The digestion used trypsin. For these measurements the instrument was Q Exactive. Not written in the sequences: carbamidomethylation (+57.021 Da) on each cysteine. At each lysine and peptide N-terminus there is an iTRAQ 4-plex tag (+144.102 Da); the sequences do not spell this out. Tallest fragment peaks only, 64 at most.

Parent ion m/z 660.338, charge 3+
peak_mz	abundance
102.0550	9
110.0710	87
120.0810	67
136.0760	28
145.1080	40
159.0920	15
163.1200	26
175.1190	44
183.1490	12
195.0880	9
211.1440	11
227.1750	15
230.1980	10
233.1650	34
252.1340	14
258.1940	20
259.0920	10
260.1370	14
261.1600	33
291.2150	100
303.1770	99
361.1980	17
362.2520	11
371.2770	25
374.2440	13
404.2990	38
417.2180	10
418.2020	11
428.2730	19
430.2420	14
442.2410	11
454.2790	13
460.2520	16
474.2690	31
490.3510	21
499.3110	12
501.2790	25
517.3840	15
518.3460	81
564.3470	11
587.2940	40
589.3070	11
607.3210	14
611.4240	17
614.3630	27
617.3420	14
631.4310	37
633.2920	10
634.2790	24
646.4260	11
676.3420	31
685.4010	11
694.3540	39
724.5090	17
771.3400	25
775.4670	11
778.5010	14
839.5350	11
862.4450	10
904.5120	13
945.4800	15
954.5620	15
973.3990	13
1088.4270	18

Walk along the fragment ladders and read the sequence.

For precursor m/z 660.338 and charge 3+: neutral mass 1977.992 Da.

y ladder, read from the C-terminal end, beginning with water plus a proton (19.018):
y1 175.1190: +156.1012 = R
y2 303.1770: +128.0580 = Q
y3 418.2020: +115.0250 = perhaps D
y5 634.2790: +216.0770 = possibly D + T, or E + S
y6 771.3400: +137.0610 = H
y8 973.3990: +202.0590 = possibly A + M, or D + S
y9 1088.4270: +115.0280 = D
Beyond the last y ion, up to the whole peptide (MH+): 890.57 = an open gap

Reading from the N-terminal end, the b series starts at a proton (1.007):
b1 258.1940: +257.1867 = L/I with the terminal +144.10
b2 371.2770: +113.0830 = L/I
b3 518.3460: +147.0690 = F
b4 631.4310: +113.0850 = L/I
b5 778.5010: +147.0700 = F

The complement of y 1088.4270 lies 113.08 from b 778.5010: L/I

Putting the steps together: LLFLFLD(202.0590 Da)H(216.0770 Da)(115.0250 Da)QR. This is not a full sequence. L = Leu or Ile.

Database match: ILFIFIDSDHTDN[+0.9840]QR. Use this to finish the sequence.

202.0590: SD, 202.059 by calculation
216.0770: TD, 216.075 by calculation
115.0250: N[+0.9840], 115.027 by calculation
Calculated mass 1977.992 Da; observed 1977.992 Da.

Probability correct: 0.98
Peak identities: 110.0710 (immonium H) | 120.0810 (immonium F) | 145.1080 (whole tag) | 175.1190 (y1) | 230.1980 (a1) | 258.1940 (b1) | 303.1770 (y2) | 371.2770 (b2) | 374.2440 (internal LFI) | 418.2020 (y3) | 490.3510 (a3) | 518.3460 (b3) | 631.4310 (b4) | 634.2790 (y5) | 771.3400 (y6) | 778.5010 (b5) | 973.3990 (y8) | 1088.4270 (y9)